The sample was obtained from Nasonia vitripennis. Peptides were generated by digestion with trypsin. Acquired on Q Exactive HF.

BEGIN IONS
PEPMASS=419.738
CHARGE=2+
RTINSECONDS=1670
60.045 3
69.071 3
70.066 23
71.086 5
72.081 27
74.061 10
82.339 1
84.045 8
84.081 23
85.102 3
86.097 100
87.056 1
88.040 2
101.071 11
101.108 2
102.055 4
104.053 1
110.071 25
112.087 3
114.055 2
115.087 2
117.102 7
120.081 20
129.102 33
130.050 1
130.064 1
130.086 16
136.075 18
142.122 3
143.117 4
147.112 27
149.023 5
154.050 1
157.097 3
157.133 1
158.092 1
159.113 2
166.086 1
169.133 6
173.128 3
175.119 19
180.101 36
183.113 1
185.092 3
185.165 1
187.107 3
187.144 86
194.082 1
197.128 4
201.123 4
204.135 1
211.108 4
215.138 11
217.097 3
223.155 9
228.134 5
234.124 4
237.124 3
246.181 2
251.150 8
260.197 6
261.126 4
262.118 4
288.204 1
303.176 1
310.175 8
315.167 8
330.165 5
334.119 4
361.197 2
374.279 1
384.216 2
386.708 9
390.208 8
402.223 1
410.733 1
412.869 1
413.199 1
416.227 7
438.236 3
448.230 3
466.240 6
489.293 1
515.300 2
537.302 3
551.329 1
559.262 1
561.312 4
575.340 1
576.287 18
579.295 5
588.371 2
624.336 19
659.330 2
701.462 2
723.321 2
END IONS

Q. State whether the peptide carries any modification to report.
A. No, none.

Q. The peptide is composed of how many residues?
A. Its length is 7 residues.

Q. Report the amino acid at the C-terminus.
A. Residue: lysine (K).

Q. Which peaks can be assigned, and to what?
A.
147.112,y1 +K
310.175,y2 +Y
438.236,y3 +Q
537.302,y4 +V
624.336,y5 +S
215.138,b2 +TI
129.102,y1-H2O
130.086,y1-NH3
197.128,b2-H2O
74.061,a1
187.144,a2
410.733,parent-H2O++
159.113,int SV-CO
173.128,int IS-CO
183.113,int IS-H2O
187.107,int SV
201.123,int IS
228.134,int VQ
315.167,int SVQ
60.045,imm. S
72.081,imm. V
84.045,imm. Q-NH3
84.081,imm. K-NH3
86.097,imm. L/I
101.071,imm. Q
101.108,imm. K
136.075,imm. Y

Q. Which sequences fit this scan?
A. TISVQYK
Estimated probability: 99%

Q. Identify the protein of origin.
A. Fasciclin-2 (A0A7M7TBK5), residues 594 to 600; it is shared, with other genes numbering 10.

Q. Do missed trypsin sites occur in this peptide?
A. No missed sites.

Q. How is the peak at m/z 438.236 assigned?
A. What appears at m/z 438.236 is y3, namely the last 3 residues (QYK), charge 1+.